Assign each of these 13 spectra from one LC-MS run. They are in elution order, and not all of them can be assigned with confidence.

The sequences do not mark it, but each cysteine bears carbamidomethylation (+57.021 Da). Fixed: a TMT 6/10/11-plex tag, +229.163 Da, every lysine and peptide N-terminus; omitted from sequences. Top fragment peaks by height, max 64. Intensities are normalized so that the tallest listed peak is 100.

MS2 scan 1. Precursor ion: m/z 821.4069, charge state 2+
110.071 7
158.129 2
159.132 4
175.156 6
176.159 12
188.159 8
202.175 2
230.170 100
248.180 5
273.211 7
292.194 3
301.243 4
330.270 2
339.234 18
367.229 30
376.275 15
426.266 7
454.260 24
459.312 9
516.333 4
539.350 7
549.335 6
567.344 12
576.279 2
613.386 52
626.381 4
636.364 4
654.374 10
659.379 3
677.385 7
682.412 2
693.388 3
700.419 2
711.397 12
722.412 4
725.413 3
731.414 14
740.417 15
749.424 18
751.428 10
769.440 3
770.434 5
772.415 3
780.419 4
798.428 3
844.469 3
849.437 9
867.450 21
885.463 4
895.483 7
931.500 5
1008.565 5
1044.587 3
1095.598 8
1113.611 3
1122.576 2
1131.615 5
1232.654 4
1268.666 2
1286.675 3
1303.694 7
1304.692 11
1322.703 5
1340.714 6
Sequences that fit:
* HSLSGSS(+79.97)PGM(+15.99)K	near certain
Precursor error: -0.4 ppm | Bond coverage: 8 of 10 | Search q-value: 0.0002 | Order not fixed by the main ion series: P8-M10
Assignments: 376.275 y1, 677.385 y4, 367.229 b1, 454.260 b2, 567.344 b3, 654.374 b4, 711.397 b5, 798.428 b6, 459.312 y2-CH4SO, 516.333 y3-CH4SO, 613.386 y4-CH4SO, 549.335 b3-H2O, 636.364 b4-H2O, 693.388 b5-H2O, 780.419 b6-H2O, 867.450 b7-H3PO4, 339.234 a1, 426.266 a2, 539.350 a3, 626.381 a4, 770.434 a6, 772.415 p-H3PO4 2+, 110.071 imm. H, 230.170 intact tag

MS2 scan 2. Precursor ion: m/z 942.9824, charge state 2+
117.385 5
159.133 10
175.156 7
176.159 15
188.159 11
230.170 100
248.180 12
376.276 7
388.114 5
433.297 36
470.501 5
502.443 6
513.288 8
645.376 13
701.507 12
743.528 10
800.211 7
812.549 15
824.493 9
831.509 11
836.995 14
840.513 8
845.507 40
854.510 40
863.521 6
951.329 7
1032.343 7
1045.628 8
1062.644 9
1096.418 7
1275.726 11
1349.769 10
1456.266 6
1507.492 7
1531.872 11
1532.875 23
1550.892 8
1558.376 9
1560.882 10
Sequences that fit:
* KRS(+79.97)YS(+79.97)PDGK	toss-up
* KRSY(+79.97)S(+79.97)PDGK	long shot
* KRS(+79.97)Y(+79.97)SPDGK	long shot
Assignments, assuming the first: 376.276 y1, 433.297 y2, 645.376 y4, 743.528 b2, 812.549 b3-H3PO4, 230.170 intact tag

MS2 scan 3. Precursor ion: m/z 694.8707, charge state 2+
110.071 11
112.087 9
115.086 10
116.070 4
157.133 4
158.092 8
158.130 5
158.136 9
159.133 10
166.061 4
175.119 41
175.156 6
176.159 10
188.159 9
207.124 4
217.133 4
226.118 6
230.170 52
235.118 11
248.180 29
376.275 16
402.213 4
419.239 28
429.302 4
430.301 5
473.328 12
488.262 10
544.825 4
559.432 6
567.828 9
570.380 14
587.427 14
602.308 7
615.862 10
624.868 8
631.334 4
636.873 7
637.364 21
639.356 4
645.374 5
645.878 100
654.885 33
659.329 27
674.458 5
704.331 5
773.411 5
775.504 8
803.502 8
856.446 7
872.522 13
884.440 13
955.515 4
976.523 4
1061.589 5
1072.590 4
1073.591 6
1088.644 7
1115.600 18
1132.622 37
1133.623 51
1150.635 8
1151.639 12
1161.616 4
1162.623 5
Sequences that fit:
* KSES(+79.97)PFR	near certain
Precursor error: +0.1 ppm | Bond coverage: 5 of 6 | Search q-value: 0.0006 | Order not fixed by the main ion series: P5-F6
Assignments: 175.119 y1, 419.239 y3, 587.427 b1, 674.458 b2, 803.502 b3, 158.092 y1-NH3, 402.213 y3-NH3, 488.262 y4-H3PO4, 704.331 y6-H3PO4, 872.522 b4-H3PO4, 559.432 a1, 775.504 a3, 645.878 p-H3PO4 2+, 112.087 imm. R-NH3, 230.170 intact tag

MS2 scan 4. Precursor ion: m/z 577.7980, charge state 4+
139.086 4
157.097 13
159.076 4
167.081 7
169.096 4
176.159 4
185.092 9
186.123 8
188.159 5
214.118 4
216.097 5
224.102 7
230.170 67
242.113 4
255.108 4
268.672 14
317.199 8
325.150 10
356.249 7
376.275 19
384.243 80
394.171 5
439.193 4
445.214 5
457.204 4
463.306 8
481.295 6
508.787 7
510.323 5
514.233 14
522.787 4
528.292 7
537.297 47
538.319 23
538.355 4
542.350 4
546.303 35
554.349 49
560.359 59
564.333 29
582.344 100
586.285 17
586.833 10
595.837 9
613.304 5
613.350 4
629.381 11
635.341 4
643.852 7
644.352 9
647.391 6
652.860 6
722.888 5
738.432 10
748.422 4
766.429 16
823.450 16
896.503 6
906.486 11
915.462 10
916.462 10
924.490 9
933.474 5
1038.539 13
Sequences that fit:
* PGPTPSGTNVGS(+79.97)SGRSPSK	toss-up
* PGPTPSGTNVGSSGRS(+79.97)PSK	long shot
* PGPTPSGTNVGSS(+79.97)GRSPSK	long shot
Assignments, assuming the first: 376.275 y1, 463.306 y2, 560.359 y3, 647.391 y4, 586.285 y9 2+, 384.243 b2, 481.295 b3, 582.344 b4, 766.429 b6, 823.450 b7, 924.490 b8, 1038.539 b9, 542.350 y3-H2O, 629.381 y4-H2O, 508.787 y8-H3PO4 2+, 537.297 y9-H3PO4 2+, 586.833 y10-H3PO4 2+, 643.852 y11-H3PO4 2+, 722.888 y13-H3PO4 2+, 564.333 b4-H2O, 748.422 b6-H2O, 906.486 b8-H2O, 356.249 a2, 554.349 a4, 738.432 a6, 896.503 a8, 157.097 int. VG, 159.076 int. GT, 167.081 int. PS-H2O, 185.092 int. PS, 186.123 int. NV-CO, 214.118 int. NV, 216.097 int. TN, 224.102 int. PSG-H2O, 242.113 int. PSG, 457.204 int. PSGTN, 230.170 intact tag, 644.352 y11-H3PO4 2+ iso1

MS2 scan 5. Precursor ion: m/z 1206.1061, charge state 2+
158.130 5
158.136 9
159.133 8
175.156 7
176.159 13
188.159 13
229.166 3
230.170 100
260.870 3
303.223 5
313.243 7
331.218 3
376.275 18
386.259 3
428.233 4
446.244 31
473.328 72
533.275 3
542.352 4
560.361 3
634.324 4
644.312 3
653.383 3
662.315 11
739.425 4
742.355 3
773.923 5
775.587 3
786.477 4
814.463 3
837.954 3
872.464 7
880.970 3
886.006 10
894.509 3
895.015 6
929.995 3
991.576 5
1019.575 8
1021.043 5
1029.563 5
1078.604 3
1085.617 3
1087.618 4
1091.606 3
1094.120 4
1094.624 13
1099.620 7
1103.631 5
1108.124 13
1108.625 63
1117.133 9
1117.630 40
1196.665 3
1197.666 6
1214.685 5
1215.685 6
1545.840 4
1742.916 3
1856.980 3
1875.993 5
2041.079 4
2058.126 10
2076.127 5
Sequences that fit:
* TDSEKPFRGS(+79.97)QS(+79.97)PK	toss-up
* TDS(+79.97)EKPFRGSQS(+79.97)PK	long shot
Assignments, assuming the first: 376.275 y1, 473.328 y2, 331.218 b1, 446.244 b2, 533.275 b3, 662.315 b4, 1019.575 b5, 542.352 y3-H3PO4, 428.233 b2-H2O, 644.312 b4-H2O, 1545.840 b10-H3PO4, 303.223 a1, 634.324 a4, 991.576 a5, 230.170 intact tag

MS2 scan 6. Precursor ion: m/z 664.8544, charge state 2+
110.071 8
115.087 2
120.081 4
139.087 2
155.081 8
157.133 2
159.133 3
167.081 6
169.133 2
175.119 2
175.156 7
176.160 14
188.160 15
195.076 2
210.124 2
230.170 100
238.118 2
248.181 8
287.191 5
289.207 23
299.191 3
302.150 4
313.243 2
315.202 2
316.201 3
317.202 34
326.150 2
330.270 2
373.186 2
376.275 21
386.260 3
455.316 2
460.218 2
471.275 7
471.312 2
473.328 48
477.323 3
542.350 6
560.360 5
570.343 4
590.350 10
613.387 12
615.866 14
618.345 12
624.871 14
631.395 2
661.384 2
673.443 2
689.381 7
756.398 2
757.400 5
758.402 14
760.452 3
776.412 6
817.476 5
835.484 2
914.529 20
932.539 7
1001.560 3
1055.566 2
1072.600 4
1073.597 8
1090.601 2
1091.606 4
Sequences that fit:
* SPGFAS(+79.97)PK	near certain
Precursor error: -0.0 ppm | Bond coverage: 6 of 7 | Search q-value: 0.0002 | Order not fixed by the main ion series: P2-G3
Assignments: 376.275 y1, 473.328 y2, 317.202 b1, 471.275 b3, 618.345 b4, 689.381 b5, 455.316 y2-H2O, 542.350 y3-H3PO4, 613.387 y4-H3PO4, 760.452 y5-H3PO4, 817.476 y6-H3PO4, 914.529 y7-H3PO4, 758.402 b6-H3PO4, 289.207 a1, 386.260 a2, 590.350 a4, 661.384 a5, 615.866 p-H3PO4 2+, 155.081 int. PG, 302.150 int. PGF, 373.186 int. PGFA, 120.081 imm. F, 230.170 intact tag

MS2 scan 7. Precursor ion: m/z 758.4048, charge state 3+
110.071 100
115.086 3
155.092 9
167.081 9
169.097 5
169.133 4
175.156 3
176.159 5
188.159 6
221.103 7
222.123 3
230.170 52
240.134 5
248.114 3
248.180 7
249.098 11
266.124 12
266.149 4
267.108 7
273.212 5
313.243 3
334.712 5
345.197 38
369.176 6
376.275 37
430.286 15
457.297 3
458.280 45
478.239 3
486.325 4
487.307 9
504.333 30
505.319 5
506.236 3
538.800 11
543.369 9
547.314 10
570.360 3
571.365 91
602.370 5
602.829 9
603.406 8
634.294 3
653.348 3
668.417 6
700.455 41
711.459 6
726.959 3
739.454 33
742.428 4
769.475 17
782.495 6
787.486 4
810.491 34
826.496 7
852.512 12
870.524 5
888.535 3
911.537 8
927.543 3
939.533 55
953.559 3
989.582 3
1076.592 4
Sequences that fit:
* DILPAAEHQTTS(+79.97)PVQK	toss-up
* DILPAAEHQT(+79.97)TSPVQK	long shot
* DILPAAEHQTT(+79.97)SPVQK	long shot
Assignments, assuming the first: 376.275 y1, 504.333 y2, 603.406 y3, 700.455 y4, 345.197 b1, 458.280 b2, 571.365 b3, 668.417 b4, 739.454 b5, 810.491 b6, 939.533 b7, 1076.592 b8, 538.800 b8 2+, 602.829 b9 2+, 653.348 b10 2+, 486.325 y2-H2O, 487.307 y2-NH3, 769.475 y5-H3PO4, 870.524 y6-H3PO4, 430.286 a2, 543.369 a3, 711.459 a5, 782.495 a6, 911.537 a7, 169.097 int. PA, 240.134 int. PAA, 249.098 int. EH-H2O, 266.124 int. HQ, 267.108 int. EH, 369.176 int. PAAE, 506.236 int. PAAEH, 634.294 int. PAAEHQ, 110.071 imm. H, 230.170 intact tag

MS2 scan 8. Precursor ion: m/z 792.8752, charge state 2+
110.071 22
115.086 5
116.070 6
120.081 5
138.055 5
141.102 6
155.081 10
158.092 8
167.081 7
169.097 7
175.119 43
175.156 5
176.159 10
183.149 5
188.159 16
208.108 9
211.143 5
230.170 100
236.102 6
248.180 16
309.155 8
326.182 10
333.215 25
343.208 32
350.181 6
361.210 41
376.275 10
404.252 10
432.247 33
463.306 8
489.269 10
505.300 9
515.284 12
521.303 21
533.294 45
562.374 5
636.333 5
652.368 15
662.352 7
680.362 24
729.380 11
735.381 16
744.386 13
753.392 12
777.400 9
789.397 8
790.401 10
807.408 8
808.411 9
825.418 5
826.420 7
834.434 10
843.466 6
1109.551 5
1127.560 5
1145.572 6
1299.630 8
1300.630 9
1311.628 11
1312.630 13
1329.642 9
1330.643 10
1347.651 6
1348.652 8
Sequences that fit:
* MATFPGPGSS(+79.97)PAR	likely
* MATFPGPGS(+79.97)SPAR	long shot
Assignments, assuming the first: 175.119 y1, 343.208 y3, 361.210 b1, 432.247 b2, 533.294 b3, 680.362 b4, 834.434 b6, 158.092 y1-NH3, 326.182 y3-NH3, 807.408 y9-H3PO4, 515.284 b3-H2O, 662.352 b4-H2O, 333.215 a1, 404.252 a2, 505.300 a3, 652.368 a4, 309.155 int. PGPG, 120.081 imm. F, 230.170 intact tag

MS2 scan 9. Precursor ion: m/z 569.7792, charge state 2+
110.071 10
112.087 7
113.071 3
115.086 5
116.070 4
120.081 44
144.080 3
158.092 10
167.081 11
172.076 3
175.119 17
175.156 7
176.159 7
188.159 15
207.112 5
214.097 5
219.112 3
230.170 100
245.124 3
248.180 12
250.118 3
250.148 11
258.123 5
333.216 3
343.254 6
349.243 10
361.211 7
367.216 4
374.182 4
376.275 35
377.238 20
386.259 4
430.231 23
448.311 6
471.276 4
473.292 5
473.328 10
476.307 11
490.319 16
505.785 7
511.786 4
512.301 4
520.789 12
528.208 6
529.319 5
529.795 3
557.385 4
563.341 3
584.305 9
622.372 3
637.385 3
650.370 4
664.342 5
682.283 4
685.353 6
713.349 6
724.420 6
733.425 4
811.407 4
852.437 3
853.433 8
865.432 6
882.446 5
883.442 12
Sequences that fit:
* FVSS(+79.97)FSR	toss-up
* FVSSFS(+79.97)R	toss-up
Assignments, assuming the first: 175.119 y1, 377.238 b1, 476.307 b2, 563.341 b3, 158.092 y1-NH3, 245.124 y2-NH3, 664.342 y6-H3PO4, 349.243 a1, 448.311 a2, 520.789 p-H3PO4 2+, 112.087 imm. R-NH3, 120.081 imm. F, 230.170 intact tag

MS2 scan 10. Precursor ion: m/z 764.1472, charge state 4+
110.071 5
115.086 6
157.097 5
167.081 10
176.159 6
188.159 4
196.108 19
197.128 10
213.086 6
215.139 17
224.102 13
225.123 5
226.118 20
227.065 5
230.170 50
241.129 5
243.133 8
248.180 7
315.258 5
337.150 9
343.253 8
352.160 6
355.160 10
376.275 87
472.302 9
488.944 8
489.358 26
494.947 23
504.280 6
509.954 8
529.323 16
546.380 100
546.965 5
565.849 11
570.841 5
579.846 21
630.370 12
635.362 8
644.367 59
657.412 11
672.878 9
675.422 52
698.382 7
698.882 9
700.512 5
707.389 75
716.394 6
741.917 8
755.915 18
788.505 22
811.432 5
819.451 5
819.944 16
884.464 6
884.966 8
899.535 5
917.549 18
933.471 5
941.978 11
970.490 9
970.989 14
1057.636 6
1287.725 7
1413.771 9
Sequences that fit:
* IKNENTEGS(+79.97)PQEDGVELEGLK	near certain
Precursor error: +0.7 ppm | Bond coverage: 13 of 20 | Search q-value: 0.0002 | Order not fixed by the main ion series: N3-E4, S9-V15
Assignments: 376.275 y1, 489.358 y2, 546.380 y3, 675.422 y4, 788.505 y5, 917.549 y6, 343.253 b1, 700.512 b2, 472.302 b4 2+, 1057.636 b5, 529.323 b5 2+, 579.846 b6 2+, 1287.725 b7, 644.367 b7 2+, 672.878 b8 2+, 657.412 y4-H2O, 899.535 y6-H2O, 570.841 b6-H2O 2+, 635.362 b7-H2O 2+, 1413.771 b9-H3PO4, 707.389 b9-H3PO4 2+, 755.915 b10-H3PO4 2+, 819.944 b11-H3PO4 2+, 884.464 b12-H3PO4 2+, 941.978 b13-H3PO4 2+, 970.490 b14-H3PO4 2+, 315.258 a1, 157.097 int. GV, 215.139 int. EL-CO, 225.123 int. EL-H2O, 226.118 int. PQ, 243.133 int. EL, 337.150 int. PQE-H2O, 355.160 int. PQE, 230.170 intact tag, 884.966 b12-H3PO4 2+ iso1, 970.989 b14-H3PO4 2+ iso1

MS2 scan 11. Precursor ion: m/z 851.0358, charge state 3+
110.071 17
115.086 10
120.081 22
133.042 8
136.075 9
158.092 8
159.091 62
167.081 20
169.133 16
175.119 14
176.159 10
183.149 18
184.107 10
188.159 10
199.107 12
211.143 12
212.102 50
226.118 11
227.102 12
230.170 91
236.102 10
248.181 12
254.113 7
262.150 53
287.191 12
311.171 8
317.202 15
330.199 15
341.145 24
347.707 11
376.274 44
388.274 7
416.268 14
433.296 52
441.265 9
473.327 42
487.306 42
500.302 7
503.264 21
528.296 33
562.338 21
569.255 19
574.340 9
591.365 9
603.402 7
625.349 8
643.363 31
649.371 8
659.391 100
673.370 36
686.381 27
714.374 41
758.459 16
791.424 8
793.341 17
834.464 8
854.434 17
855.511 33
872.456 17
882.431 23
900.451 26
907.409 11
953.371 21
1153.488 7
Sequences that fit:
* GPGSWWTS(+79.97)TESLCSNASGDSR	long shot
* GPGSWWT(+79.97)STESLCSNASGDSR	long shot
* GPGSWWTST(+79.97)ESLCSNASGDSR	long shot
Assignments, assuming the first: 175.119 y1, 262.150 y2, 793.341 y8, 953.371 y9, 1153.488 y11, 287.191 b1, 441.265 b3, 528.296 b4, 714.374 b5, 900.451 b6, 158.092 y1-NH3, 500.302 a4, 686.381 a5, 872.456 a6, 133.042 imm. C(cam), 159.091 imm. W, 230.170 intact tag

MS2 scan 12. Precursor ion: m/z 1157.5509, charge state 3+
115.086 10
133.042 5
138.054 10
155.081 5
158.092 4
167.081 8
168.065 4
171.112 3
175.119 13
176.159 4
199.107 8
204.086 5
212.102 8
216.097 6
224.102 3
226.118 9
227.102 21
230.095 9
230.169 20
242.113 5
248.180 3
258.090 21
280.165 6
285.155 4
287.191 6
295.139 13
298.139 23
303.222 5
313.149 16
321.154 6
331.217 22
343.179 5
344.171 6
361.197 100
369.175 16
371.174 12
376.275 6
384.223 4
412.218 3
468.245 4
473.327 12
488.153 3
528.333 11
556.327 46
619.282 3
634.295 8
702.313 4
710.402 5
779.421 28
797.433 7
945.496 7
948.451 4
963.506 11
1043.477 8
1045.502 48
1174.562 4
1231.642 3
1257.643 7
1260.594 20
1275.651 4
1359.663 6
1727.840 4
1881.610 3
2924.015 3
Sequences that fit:
* TPQPGSPS(+79.97)PNTPCLPEAAVSQPGSAVASDWR	likely
* TPQPGS(+79.97)PSPNTPCLPEAAVSQPGSAVASDWR	long shot
* TPQPGSPSPNT(+79.97)PCLPEAAVSQPGSAVASDWR	long shot
Assignments, assuming the first: 175.119 y1, 361.197 y2, 634.295 y5, 948.451 y9, 1045.502 y10, 1260.594 y12, 1359.663 y13, 1727.840 y17, 331.217 b1, 556.327 b3, 710.402 b5, 797.433 b6, 158.092 y1-NH3, 344.171 y2-NH3, 779.421 b6-H2O, 963.506 b8-H3PO4, 1043.477 b8-H2O, 1275.651 b11-H3PO4, 303.222 a1, 528.333 a3, 155.081 int. PG, 171.112 int. AV, 199.107 int. TP, 212.102 int. PN, 216.097 int. NT, 224.102 int. PGS-H2O, 226.118 int. PQ, 227.102 int. PE, 230.095 int. PC-CO, 242.113 int. PGS, 258.090 int. PC, 295.139 int. PNT-H2O, 298.139 int. PEA, 313.149 int. PNT, 369.175 int. PEAA, 371.174 int. PCL, 412.218 int. VSQP, 468.245 int. PEAAV, 133.042 imm. C(cam), 230.169 intact tag

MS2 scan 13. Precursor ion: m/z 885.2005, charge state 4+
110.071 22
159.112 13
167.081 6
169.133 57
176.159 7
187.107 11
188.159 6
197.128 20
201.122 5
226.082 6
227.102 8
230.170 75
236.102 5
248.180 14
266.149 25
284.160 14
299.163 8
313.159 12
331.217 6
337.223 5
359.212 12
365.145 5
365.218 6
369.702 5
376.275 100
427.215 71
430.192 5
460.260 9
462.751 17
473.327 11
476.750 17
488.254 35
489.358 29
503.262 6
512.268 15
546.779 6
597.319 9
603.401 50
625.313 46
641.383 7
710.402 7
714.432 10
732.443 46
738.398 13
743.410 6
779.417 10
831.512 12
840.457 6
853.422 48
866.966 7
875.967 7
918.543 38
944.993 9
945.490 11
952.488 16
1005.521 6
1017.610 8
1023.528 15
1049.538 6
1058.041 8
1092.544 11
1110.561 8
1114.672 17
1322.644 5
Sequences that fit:
* EEHLDVASPDKAS(+79.97)S(+79.97)PELPVSVENIK	very likely
* EEHLDVAS(+79.97)PDKASS(+79.97)PELPVSVENIK	long shot
Precursor error: +1.9 ppm | Bond coverage: 19 of 24 | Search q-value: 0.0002 | Order not fixed by the main ion series: P9-D10, S13-L17
Assignments, assuming the first: 376.275 y1, 489.358 y2, 603.401 y3, 732.443 y4, 831.512 y5, 918.543 y6, 1017.610 y7, 1114.672 y8, 359.212 b1, 488.254 b2, 625.313 b3, 313.159 b3 2+, 738.398 b4, 369.702 b4 2+, 853.422 b5, 427.215 b5 2+, 952.488 b6, 476.750 b6 2+, 1023.528 b7, 512.268 b7 2+, 1110.561 b8, 1322.644 b10, 840.457 b11 2+, 875.967 b12 2+, 714.432 y4-H2O, 1005.521 b7-H2O, 503.262 b7-H2O 2+, 1092.544 b8-H2O, 546.779 b8-H2O 2+, 866.966 b12-H2O 2+, 331.217 a1, 460.260 a2, 597.319 a3, 710.402 a4, 159.112 int. VS-CO, 169.133 int. PV-CO, 187.107 int. VS, 197.128 int. PV, 227.102 int. PE, 266.149 int. PVS-H2O, 284.160 int. PVS, 430.192 int. SVEN, 641.383 int. PDKA, 110.071 imm. H, 230.170 intact tag

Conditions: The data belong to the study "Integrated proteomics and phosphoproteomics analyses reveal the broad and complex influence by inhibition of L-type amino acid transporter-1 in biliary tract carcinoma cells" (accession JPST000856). In terms of species, the sample is from Homo sapiens. Protease: trypsin. The data come from Q Exactive.